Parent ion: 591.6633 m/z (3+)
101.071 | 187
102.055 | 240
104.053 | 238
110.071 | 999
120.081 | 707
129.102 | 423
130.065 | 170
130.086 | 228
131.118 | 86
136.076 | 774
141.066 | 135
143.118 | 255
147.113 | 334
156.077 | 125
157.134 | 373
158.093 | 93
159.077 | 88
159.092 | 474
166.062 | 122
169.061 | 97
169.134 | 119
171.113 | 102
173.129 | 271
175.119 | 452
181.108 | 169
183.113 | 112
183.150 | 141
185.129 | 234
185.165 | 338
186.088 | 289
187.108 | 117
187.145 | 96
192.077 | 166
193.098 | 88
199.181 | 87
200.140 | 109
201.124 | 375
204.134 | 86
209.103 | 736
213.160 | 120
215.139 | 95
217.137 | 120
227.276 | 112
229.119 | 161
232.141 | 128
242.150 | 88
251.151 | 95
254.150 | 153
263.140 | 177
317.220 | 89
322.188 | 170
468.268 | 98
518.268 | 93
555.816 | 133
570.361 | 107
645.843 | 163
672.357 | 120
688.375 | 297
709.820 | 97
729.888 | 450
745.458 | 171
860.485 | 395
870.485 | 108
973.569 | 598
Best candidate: ANIASLYAVYHGPVGLK - 65%; or another sequence or form - 35%
Annotation: imm(H) 110.071, y1-18 129.102, y1-17 130.086, imm(Y) 136.076, y1 147.113, a2 158.093, b2-17 169.061, b2 186.088, internal-GPV 254.150, y3 317.220, y6 570.361, y8 870.485

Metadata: Proteolysis was carried out with trypsin. Fragmentation: HCD.